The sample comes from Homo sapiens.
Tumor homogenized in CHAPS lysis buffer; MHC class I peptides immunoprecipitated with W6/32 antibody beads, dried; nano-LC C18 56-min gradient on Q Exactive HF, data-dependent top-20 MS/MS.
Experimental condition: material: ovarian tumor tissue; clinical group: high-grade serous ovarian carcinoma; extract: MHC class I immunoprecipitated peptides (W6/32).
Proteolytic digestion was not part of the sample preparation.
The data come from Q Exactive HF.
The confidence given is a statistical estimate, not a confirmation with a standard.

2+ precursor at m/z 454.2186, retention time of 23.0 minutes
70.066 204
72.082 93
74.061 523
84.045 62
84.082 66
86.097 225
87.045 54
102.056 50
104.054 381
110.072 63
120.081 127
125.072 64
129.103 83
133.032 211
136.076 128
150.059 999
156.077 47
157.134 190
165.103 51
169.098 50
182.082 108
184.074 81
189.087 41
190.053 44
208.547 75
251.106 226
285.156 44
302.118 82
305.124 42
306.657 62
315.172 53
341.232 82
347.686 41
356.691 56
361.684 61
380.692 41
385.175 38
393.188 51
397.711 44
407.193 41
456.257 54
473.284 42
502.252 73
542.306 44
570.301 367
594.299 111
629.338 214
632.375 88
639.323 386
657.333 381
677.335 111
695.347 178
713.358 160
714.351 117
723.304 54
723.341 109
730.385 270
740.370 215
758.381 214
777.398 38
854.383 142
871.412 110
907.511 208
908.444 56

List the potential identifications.
ALRDNSTM, 99%

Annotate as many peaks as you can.
Imm-T (74.061) | Imm-L/I (86.097) | Imm-M (104.054) | y1 (150.059) | a2 (157.134) | internal-ST (189.087) | y2 (251.106) | b3 (341.232) | b4 (456.257) | a5 (542.306) | b5 (570.301) | a6 (629.338) | b6-18 (639.323) | b6 (657.333) | y6 (723.304) | a7 (730.385) | b7-18 (740.370) | b7 (758.381)